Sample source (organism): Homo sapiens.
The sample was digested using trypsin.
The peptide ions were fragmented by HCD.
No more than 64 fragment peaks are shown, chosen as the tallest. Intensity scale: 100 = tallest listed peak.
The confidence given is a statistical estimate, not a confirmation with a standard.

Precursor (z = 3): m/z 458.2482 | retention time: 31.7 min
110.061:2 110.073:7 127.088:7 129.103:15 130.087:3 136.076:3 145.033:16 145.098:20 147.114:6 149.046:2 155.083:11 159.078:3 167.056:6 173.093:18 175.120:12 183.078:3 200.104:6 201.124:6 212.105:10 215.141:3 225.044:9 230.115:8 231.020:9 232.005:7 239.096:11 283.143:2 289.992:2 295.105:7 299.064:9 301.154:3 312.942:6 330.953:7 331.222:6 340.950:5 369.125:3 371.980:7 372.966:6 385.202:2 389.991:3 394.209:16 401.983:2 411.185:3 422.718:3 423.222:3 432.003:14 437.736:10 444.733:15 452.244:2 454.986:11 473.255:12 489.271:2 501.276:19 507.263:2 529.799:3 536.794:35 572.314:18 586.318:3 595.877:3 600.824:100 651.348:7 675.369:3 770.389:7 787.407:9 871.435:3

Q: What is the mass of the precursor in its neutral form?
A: The neutral mass is 1371.723 Da, from (m/z − 1.00728) × 3.

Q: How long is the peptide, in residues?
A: Peptide length = 13 residues.

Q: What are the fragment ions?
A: 145.098 a(2), 155.083 b(2)-H2O, 159.078 internal TG, 173.093 b(2), 175.120 y(1), 200.104 internal GAA, 212.105 b(3)-H2O, 215.141 internal LT, 230.115 b(3), 283.143 b(4)-H2O, 301.154 b(4), 331.222 y(2), 385.202 y(6)-H2O^2, 394.209 y(6)^2, 444.733 y(7)^2, 452.244 prec-H2O^3, 501.276 y(8)^2, 536.794 y(9)^2, 572.314 y(10)^2, 586.318 b(7), 600.824 y(11)^2, 651.348 y(12)^2, 770.389 y(6)-NH3, 787.407 y(6), 871.435 y(7)-NH3

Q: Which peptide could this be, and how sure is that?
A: ATGAALTPTEERR, 0.99

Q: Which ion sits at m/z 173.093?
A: That's b(2) at m/z 173.093, in other words the first 2 residues (AT), charge 1+.

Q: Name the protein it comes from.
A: Unconventional myosin-IXb (MYO9B, Q13459), residues 1340 to 1352.

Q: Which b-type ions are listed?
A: b2, b3, b4 and b7.